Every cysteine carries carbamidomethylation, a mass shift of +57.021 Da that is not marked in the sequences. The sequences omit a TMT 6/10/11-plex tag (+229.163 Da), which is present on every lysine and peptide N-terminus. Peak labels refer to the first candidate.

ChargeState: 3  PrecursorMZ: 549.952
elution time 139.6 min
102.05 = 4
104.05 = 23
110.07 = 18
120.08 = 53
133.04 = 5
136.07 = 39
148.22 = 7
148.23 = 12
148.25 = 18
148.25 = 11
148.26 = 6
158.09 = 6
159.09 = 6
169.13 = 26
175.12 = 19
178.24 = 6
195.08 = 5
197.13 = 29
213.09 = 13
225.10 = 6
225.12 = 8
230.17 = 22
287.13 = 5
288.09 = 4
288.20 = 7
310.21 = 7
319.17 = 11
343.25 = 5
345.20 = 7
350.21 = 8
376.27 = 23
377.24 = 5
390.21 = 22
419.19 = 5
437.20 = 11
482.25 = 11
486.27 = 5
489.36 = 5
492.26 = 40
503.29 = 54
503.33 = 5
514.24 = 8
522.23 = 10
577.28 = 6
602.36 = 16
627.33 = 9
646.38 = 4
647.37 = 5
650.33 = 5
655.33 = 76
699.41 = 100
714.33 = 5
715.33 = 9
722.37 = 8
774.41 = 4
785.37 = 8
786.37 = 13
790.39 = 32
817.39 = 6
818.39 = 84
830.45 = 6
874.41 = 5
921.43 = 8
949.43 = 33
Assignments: 175.12 y1; 319.17 y3; 390.21 y4; 503.29 y5; 602.36 y6; 699.41 y7; 350.21 y7^2; 830.45 y8; 377.24 b1; 492.26 b2; 655.33 b3; 818.39 b4; 949.43 b5; 158.09 y1-NH3; 486.27 y5-NH3; 627.33 a3; 790.39 a4; 921.43 a5; 169.13 internal PV-CO; 197.13 internal PV; 310.21 internal PVI; 104.05 M immonium; 120.08 F immonium; 136.07 Y immonium; 230.17 intact tag
Leading candidate: FDYYMPVIAGSR
Reliability: 99%
Formula: C74[13C]4H115N16[15N]O20S
Theoretical neutral mass: 1646.8330 Da
Share of listed intensity explained: 70%
Protein match: adenosine deaminase (ADA, A0ABI7YGA6)
Residues: 65-76
Neutral mass: 1646.834 Da

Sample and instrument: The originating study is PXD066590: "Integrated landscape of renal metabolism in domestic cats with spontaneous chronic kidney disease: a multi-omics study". The sample material stems from Felis catus. Experimental condition: material: kidney cortex. Protease for the digest: trypsin. The measurements were made on Orbitrap Fusion Lumos.